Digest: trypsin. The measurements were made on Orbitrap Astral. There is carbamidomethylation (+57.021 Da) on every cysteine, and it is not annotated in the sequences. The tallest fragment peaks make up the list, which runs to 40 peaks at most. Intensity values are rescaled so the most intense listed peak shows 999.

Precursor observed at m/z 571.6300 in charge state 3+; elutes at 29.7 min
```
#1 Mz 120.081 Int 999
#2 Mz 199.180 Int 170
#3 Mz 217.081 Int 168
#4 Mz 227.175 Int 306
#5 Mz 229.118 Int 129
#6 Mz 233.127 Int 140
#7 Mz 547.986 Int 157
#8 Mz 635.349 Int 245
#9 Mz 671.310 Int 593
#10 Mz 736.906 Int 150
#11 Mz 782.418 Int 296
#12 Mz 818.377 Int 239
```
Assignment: VRADNDFIFFNNLK
How sure: probable
Modifications: none
Theoretical neutral mass: 1711.8682 Da
Cleavages seen: 4 of 13
Order not fixed by the main ion series: V1-D6, F10-K14
Fragment assignments: 120.081 = b2-17(2+); 671.310 = b6; 782.418 = y6; 635.349 = y5; 818.377 = b7